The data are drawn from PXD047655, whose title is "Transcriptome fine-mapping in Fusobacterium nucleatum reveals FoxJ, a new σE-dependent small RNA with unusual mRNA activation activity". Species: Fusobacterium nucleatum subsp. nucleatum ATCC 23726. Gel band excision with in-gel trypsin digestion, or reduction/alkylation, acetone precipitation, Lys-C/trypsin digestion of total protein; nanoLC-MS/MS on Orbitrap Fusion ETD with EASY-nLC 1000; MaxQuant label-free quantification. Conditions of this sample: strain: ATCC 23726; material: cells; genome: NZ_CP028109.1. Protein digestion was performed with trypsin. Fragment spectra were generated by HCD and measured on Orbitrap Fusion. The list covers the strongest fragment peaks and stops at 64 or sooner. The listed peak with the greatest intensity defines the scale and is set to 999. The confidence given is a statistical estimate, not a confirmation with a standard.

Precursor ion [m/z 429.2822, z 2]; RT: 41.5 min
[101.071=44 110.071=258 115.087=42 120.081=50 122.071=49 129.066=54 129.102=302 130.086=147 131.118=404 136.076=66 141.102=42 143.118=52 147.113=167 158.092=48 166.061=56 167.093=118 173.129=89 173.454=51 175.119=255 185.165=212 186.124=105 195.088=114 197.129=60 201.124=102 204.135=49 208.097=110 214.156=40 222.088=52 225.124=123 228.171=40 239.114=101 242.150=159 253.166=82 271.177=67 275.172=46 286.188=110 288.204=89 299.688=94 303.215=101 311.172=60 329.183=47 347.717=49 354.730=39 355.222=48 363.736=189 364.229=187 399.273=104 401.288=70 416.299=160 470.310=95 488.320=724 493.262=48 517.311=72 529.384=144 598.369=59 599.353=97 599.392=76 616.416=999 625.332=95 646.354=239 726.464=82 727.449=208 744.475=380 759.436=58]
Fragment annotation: 101.071 (imm(Q)) | 129.102 (y1-H2O) | 130.086 (y1-NH3) | 147.113 (y1) | 173.129 (int SI-CO) | 201.124 (int SI) | 214.156 (a2) | 225.124 (b2-NH3) | 242.150 (b2) | 286.188 (y2-NH3) | 303.215 (y2) | 311.172 (b3-H2O) | 329.183 (b3) | 347.717 (b6-NH3++) | 363.736 (y6-H2O++) | 364.229 (y6-NH3++) | 399.273 (y3-NH3) | 416.299 (y3) | 470.310 (int SILR) | 529.384 (y4) | 599.392 (y5-NH3) | 616.416 (y5) | 726.464 (y6-H2O) | 727.449 (y6-NH3) | 744.475 (y6)
First choice: IQSILRK
Confidence in the match: very likely, 95%
Also possible: LQSIIRK - long shot, 5%
Modified residues: none
Share of listed intensity explained: 49%
Cleavages seen: 6 of 6
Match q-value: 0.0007
Precursor neutral mass: 856.550 Da
Residues the ladder does not order: none